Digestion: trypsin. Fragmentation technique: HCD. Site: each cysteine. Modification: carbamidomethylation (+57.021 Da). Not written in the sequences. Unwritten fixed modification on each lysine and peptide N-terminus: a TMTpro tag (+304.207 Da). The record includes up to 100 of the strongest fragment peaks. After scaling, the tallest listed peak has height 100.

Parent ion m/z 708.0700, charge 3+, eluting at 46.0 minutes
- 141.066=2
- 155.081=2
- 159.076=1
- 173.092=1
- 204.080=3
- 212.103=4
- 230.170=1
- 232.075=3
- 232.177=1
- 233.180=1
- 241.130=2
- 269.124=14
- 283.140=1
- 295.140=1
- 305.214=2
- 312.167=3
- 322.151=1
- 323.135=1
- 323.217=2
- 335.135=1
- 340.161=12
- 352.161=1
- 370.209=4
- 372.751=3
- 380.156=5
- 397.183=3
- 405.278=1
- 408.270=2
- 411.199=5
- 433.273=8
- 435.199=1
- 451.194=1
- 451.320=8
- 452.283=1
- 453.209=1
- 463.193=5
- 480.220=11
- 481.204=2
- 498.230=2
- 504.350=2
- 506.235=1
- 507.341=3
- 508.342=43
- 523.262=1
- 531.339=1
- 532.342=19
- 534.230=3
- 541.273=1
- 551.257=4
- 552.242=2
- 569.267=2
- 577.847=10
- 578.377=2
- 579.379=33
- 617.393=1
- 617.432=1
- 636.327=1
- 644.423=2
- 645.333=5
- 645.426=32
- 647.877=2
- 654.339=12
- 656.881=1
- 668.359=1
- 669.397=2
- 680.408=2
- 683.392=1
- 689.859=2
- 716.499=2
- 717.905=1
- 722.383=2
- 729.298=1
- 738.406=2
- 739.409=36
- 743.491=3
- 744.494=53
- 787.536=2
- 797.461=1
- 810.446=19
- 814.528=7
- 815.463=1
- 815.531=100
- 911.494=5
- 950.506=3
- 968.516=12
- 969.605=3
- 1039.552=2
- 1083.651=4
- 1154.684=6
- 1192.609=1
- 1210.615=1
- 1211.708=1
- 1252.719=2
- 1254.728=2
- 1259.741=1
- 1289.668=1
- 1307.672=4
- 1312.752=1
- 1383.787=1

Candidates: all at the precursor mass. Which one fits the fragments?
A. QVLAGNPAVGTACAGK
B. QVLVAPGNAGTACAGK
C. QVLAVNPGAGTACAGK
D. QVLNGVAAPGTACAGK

Candidate B: QVLVAPGNAGTACAGK. b and y ions matched: 15 for A, 24 for B, 20 for C and 15 for D.

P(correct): 0.99
Annotated peaks: 141.066 = GT-H2O internal, 155.081 = PG internal, 159.076 = GT internal, 173.092 = TA internal, 204.080 = AC-CO internal, 232.075 = AC internal, 269.124 = PGN internal, 305.214 = intact tag, 340.161 = APGN internal, 370.209 = y4++, 397.183 = PGNAG internal, 405.278 = a1, 433.273 = b1, 451.320 = y1, 498.230 = PGNAGT internal, 504.350 = a2, 508.342 = y2, 532.342 = b2, 579.379 = y3, 617.432 = a3, 645.333 = y11-H2O++, 645.426 = b3, 654.339 = y11++, 689.859 = y12++, 716.499 = a4, 722.383 = y4-NH3, 739.409 = y4, 744.494 = b4, 787.536 = a5, 810.446 = y5, 815.531 = b5, 911.494 = y6, 950.506 = y7-H2O, 968.516 = y7, 969.605 = b7, 1039.552 = y8, 1083.651 = b8, 1154.684 = b9, 1192.609 = y10-H2O, 1210.615 = y10, 1211.708 = b10, 1289.668 = y11-H2O, 1307.672 = y11, 1312.752 = b11, 1383.787 = b12